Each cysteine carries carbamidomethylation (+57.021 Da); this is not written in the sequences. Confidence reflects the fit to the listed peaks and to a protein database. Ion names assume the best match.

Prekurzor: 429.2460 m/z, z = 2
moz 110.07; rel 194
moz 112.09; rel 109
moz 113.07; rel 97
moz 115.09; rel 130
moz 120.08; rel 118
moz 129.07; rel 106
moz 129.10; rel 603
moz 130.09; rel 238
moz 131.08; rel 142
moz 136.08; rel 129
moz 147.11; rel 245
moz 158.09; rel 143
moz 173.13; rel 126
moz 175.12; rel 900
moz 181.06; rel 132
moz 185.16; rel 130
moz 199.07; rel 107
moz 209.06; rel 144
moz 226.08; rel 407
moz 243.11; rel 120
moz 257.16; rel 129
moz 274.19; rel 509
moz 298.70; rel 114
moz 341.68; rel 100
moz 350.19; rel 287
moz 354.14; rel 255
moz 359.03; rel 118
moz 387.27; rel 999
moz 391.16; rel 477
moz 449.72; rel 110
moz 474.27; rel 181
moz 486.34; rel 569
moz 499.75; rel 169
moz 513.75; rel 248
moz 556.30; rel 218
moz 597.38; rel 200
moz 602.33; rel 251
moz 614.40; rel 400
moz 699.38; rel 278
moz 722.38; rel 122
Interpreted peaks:
175.12 → y1
274.19 → y2
387.27 → y3
486.34 → y4
614.40 → y5
158.09 → y1-NH3
257.16 → y2-NH3
597.38 → y5-NH3
226.08 → b2-H2O
354.14 → b3-H2O
243.11 → int. NQ
112.09 → immonium R-NH3
Possible sequences:
  ENQVIVR | firm, 99%
Mods: none | Chemical formula: C36H64N12O12 | Calculated monoisotopic mass: 856.4767 Da | Mass error: +0.9 ppm | Explained intensity: 47% | Cleavages seen: 5 of 6 | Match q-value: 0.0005 | Source protein: Epithelial splicing regulatory protein 1 (ESRP1, Q6NXG1) | Position in protein: 323-329 | Measured neutral mass: 856.477 Da | Order not shown by the fragments: E1-N2

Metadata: organism=Homo sapiens. Cells grown 72 h, crosslinked with DTBP, lysed in RIPA, cell bodies washed off, adhesion complexes scraped, acetone-precipitated, in-gel trypsin digested; nanoLC-MS/MS (UltiMate 3000, Q Exactive HF, 60 min gradient), Mascot/Scaffold spectral counting. Recorded for this sample: material: integrin adhesion complexes from keratinocytes; time: 72 h culture; extract: DTBP-crosslinked integrin adhesion complex isolation, in-gel trypsin digestion. The protease used was trypsin. The peptides were measured on Q Exactive HF.